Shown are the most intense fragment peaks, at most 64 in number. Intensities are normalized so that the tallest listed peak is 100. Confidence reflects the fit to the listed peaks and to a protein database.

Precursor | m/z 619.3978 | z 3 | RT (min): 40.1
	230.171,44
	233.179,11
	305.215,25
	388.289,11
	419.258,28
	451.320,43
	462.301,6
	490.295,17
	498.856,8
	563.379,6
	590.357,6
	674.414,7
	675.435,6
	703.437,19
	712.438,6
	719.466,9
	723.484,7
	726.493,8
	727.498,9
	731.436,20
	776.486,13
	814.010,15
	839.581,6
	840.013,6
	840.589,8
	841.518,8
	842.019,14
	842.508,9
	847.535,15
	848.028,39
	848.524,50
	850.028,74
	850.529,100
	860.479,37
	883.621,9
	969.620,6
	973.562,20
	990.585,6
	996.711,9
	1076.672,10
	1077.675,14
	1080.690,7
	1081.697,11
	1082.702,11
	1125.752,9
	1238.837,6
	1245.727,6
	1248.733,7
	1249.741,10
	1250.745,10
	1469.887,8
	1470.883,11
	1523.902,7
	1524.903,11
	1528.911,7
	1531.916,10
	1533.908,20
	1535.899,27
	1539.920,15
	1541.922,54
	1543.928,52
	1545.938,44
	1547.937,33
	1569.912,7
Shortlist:
* [TMTpro]-NAQLELK[TMTpro]K[TMTpro] (very high)
Chemical formula: C65[13C]21H149N15[15N]6O22
Theoretical neutral mass: 1855.1713 Da
Neutral mass: 1855.172 Da
Peaks accounted for: 451.320: y1, 860.479: b5, 419.258: b1, 305.215: cleaved tag, 973.562: b6, 731.436: b4, 703.437: b7++, 490.295: b2, 883.621: y2, 1125.752: y4, 996.711: y3, 719.466: y7++, 498.856: y3++, 590.357: a3, 563.379: y4++, 1238.837: y5, 462.301: a2, 675.435: y6-NH3++

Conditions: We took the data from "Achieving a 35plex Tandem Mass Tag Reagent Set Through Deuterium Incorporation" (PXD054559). The sample was obtained from Homo sapiens. Conditions of this sample: material: cells. The proteins underwent trypsin digestion. Ion dissociation was performed by HCD.